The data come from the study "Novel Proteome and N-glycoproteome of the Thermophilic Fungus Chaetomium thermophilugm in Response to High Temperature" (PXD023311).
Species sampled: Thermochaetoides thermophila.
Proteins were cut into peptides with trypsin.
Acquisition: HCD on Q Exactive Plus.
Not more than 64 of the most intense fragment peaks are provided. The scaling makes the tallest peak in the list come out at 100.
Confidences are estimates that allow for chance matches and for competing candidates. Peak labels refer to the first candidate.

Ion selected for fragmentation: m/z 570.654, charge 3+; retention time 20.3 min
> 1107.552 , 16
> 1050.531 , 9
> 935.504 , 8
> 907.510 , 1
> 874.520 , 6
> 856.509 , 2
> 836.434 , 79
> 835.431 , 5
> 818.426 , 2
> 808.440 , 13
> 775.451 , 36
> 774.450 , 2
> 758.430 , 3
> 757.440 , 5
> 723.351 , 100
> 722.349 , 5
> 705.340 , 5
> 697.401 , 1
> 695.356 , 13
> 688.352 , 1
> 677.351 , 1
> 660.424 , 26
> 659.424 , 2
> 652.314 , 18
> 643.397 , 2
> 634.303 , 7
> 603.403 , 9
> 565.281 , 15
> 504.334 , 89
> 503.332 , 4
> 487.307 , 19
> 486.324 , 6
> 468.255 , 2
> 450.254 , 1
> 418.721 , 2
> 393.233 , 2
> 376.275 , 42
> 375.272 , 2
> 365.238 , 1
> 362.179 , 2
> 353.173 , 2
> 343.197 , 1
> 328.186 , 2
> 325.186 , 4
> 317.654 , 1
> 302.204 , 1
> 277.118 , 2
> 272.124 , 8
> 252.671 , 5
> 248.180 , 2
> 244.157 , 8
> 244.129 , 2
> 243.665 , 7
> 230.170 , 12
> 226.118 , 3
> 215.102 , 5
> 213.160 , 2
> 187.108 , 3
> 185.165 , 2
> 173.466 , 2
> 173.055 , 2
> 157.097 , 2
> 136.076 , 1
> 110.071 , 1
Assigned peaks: 376.275 [y1 +K[TMT6plex]], 504.334 [y2 +Q], 252.671 [y2 2+], 603.403 [y3 +V], 302.204 [y3 2+], 660.424 [y4 +G], 775.451 [y5 +D], 874.520 [y6 +V], 393.233 [b1 +[TMT6plex]-Y], 450.254 [b2 +G], 565.281 [b3 +D], 652.314 [b4 +S], 723.351 [b5 +A], 836.434 [b6 +L], 935.504 [b7 +V], 1050.531 [b8 +D], 1107.552 [b9 +G], 486.324 [y2-H2O], 487.307 [y2-NH3], 244.157 [y2-NH3 2+], 643.397 [y4-NH3], 757.440 [y5-H2O], 758.430 [y5-NH3], 856.509 [y6-H2O], 634.303 [b4-H2O], 705.340 [b5-H2O], 818.426 [b6-H2O], 365.238 [a1], 695.356 [a5], 808.440 [a6], 907.510 [a7], 157.097 [GV internal], 173.055 [GD internal], 185.165 [LV-CO internal], 187.108 [VD-CO internal], 213.160 [LV internal], 215.102 [VD internal], 272.124 [VDG internal], 328.186 [LVD internal], 136.076 [immonium Y], 230.170 [tag ion]
Putative peptide: [TMT6plex]-YGDSALVDGVQK[TMT6plex] (prob. 0.99)
PTMs: a TMT 6/10/11-plex tag on the N-terminus and a TMT 6/10/11-plex tag on K12
Formula: C70[13C]8H126N16[15N]2O24
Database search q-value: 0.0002
From protein: acetyl-CoA C-acetyltransferase (CTHT_0054890, G0SBV1)
Protein positions: 138-149